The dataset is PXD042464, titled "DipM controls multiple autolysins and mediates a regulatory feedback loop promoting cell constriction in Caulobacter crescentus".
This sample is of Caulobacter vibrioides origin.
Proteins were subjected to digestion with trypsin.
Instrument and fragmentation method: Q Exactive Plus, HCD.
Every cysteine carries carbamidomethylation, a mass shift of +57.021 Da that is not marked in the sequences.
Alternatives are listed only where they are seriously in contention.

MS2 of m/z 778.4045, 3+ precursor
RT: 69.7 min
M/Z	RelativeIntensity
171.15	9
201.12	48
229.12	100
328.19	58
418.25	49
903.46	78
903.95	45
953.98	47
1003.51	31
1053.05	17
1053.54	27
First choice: VEVVTPEEYLGSVIGDLN[+0.9840]SRR, 85%; else something else, 15%
PTMs: deamidation on N18 | Molecular formula: C101H165N27O36 | Monoisotopic mass: 2332.1911 Da | Precursor error: +0.3 ppm | Cleavages seen: 5 of 20 | Organism: Caulobacter vibrioides | Observed mass: 2332.192 Da | Order not fixed by the main ion series: V1-E2, P6-N18, S19-R21
Annotation: {"201.12": "a2", "229.12": "b2", "328.19": "b3", "418.25": "y3", "903.46": "y16^2", "953.98": "y17^2", "1003.51": "y18^2", "1053.05": "y19^2"}